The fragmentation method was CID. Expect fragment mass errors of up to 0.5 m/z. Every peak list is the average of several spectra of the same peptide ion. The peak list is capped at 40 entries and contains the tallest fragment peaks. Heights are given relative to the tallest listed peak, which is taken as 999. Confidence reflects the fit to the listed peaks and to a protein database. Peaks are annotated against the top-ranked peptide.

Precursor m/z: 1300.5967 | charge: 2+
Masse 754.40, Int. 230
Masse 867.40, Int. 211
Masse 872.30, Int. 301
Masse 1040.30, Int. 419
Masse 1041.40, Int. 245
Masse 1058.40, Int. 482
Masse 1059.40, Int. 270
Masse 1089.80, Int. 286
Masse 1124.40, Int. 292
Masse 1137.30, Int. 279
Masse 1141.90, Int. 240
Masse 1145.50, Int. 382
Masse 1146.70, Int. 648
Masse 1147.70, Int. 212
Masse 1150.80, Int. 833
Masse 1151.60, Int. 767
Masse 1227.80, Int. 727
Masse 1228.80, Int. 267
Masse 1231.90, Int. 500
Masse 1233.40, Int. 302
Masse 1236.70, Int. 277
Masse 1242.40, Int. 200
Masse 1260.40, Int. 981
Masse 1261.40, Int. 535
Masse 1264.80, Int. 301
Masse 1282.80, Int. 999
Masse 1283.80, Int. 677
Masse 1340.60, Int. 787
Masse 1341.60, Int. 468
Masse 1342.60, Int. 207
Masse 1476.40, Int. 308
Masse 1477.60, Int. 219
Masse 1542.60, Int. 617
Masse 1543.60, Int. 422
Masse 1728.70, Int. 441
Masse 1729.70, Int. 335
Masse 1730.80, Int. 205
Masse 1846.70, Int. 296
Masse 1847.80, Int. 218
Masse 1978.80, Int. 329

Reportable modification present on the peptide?
No modifications to list.

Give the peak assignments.
754.40 [y6], 867.40 [y7], 872.30 [b7], 1040.30 [b9-H2O or y18^2+], 1058.40 [b9], 1059.40 [b9 isotope], 1124.40 [y9], 1141.90 [y20-H2O^2+ or y20-NH3^2+], 1145.50 [b10], 1150.80 [y20^2+], 1231.90 [y21^2+], 1242.40 [b11-H2O], 1260.40 [b11], 1261.40 [b11 isotope], 1340.60 [y11], 1341.60 [y11 isotope], 1476.40 [b13], 1477.60 [b13 isotope], 1542.60 [y13], 1543.60 [y13 isotope], 1728.70 [y15], 1729.70 [y15 isotope], 1846.70 [b16], 1847.80 [b16 isotope], 1978.80 [y17]

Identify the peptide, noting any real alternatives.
{"HYGYTSYSVSDSEKEIMAEIYK": "99%"}

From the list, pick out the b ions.
b7, b9, b10, b11, b13 and b16.

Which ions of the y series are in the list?
y6, y7, y9, y11, y13, y15, y17, y20 and y21.

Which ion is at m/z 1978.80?
The ion y17 accounts for m/z 1978.80: the last 17 residues (SYSVSDSEKEIMAEIYK), charge 1+.